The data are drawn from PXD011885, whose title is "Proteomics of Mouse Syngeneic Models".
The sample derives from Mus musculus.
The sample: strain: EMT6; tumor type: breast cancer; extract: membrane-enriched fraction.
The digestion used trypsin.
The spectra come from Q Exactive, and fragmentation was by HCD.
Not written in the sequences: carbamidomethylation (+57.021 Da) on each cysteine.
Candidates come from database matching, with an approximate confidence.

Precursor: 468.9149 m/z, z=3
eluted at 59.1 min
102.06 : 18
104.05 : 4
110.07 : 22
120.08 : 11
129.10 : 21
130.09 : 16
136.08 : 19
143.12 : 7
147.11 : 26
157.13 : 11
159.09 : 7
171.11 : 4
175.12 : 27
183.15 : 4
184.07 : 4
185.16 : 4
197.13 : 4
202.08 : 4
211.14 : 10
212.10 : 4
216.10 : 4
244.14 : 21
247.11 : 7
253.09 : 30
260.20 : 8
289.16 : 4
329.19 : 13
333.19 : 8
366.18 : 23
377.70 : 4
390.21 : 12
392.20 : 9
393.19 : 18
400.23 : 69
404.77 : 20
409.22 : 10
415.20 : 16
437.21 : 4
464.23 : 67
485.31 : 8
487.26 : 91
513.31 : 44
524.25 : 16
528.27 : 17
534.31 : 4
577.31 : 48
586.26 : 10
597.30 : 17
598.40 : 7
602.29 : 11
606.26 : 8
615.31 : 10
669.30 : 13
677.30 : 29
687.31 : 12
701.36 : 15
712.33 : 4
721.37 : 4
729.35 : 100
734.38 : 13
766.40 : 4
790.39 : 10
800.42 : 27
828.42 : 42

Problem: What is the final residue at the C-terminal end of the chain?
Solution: Arginine, symbol R.

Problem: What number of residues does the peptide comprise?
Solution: A total of 12 residues.

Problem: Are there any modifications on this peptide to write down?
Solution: Yes. Reportable: oxidation on M11.

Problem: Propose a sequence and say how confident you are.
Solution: REELSNVLAAM[+15.9949]R (secure, 99%)

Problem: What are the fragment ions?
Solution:
ion	m/z
immonium E	102.06
immonium M	104.05
y1	175.12
int SN-H2O	184.07
int SN	202.08
y5 2+	289.16
y3-CH4SO	329.19
y3	393.19
y4-CH4SO	400.23
b3	415.20
y4	464.23
y9-NH3 2+	487.26
y5-CH4SO	513.31
b4	528.27
y5	577.31
b5-H2O	597.30
b5	615.31
a6	701.36
b6-NH3	712.33
b6	729.35
a7	800.42
b7	828.42
Probable co-eluting peptide: DHLYGTLDPNTR/3 at m/z 467.90, with b2 253.09, b3 366.18, y3 390.21, b5 586.26, y5 602.29, b6 687.31